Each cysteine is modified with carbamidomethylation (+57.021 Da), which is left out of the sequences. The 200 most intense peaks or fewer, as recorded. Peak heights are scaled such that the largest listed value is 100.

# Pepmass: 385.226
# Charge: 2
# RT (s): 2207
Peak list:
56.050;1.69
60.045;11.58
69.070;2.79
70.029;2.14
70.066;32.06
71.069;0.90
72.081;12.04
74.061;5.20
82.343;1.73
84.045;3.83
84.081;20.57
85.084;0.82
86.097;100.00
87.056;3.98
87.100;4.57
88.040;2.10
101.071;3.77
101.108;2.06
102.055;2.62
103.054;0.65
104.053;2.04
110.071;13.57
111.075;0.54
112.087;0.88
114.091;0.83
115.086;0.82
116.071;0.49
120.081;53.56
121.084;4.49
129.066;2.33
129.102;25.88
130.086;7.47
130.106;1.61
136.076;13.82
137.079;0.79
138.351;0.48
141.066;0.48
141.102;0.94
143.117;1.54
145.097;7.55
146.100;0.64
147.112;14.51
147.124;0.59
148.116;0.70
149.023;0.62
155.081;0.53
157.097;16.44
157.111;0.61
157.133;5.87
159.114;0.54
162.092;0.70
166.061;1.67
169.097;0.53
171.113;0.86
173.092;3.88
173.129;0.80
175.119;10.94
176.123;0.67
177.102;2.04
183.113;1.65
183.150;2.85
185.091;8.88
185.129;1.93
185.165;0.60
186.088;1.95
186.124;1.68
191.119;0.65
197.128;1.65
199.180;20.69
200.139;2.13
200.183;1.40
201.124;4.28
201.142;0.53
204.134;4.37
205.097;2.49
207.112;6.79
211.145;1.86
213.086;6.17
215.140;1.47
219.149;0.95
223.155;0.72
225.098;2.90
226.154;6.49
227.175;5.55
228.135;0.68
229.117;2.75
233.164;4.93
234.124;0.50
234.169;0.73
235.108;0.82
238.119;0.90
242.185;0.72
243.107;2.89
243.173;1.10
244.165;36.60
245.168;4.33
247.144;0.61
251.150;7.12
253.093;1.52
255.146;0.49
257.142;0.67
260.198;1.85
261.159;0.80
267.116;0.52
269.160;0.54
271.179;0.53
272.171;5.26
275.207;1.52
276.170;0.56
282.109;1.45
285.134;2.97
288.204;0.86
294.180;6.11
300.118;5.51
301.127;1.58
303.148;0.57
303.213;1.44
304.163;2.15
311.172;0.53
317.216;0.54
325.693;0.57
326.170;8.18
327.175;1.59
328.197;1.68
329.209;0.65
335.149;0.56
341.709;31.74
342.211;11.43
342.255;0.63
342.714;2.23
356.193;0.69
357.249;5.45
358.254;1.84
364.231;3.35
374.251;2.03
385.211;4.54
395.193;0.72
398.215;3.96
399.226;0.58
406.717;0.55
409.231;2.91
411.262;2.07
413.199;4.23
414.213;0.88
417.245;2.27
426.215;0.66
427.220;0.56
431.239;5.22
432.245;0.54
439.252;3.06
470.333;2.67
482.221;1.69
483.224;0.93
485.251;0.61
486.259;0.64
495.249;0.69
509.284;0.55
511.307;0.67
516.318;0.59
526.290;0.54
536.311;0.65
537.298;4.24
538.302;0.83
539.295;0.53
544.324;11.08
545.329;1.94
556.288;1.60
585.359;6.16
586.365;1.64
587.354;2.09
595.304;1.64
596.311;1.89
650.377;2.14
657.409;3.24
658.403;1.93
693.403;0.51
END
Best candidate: SPDLIPK
Probability: 99%
Cleavages seen: 6 of 6
Order taken from the database: none
Annotation: 60.045: a1, 70.066: P immonium, 71.069: P immonium isotope, 84.081: K-NH3 immonium, 85.084: K-NH3 immonium isotope, 86.097: L/I immonium, 87.100: L/I immonium isotope, 88.040: D immonium, 101.108: K immonium, 129.102: y1-H2O, 130.086: y1-NH3, 130.106: y1-H2O isotope, 147.112: y1, 148.116: y1 isotope, 157.097: a2, 183.150: internal-IP-CO, 185.091: b2, 199.180: internal-LI-CO, 200.183: internal-LI-CO isotope, 201.124: internal-DL-CO, 211.145: internal-IP, 213.086: internal-PD, 226.154: y2-H2O, 227.175: internal-LI, 229.117: internal-DL, 244.165: y2, 245.168: y2 isotope, 282.109: b3-H2O, 300.118: b3, 326.170: internal-PDL, 327.175: internal-PDL isotope, 341.709: y6^2+, 342.211: y6^2+ isotope, 342.714: y6^2+ 2nd isotope, 357.249: y3, 358.254: y3 isotope, 395.193: b4-H2O, 413.199: b4, 439.252: internal-PDLI, 470.333: y4, 526.290: b5, 585.359: y5, 586.365: y5 isotope

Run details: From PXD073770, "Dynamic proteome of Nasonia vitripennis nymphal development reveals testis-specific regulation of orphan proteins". Organism of origin: Nasonia vitripennis. Enzyme: trypsin. Measured on Q Exactive HF.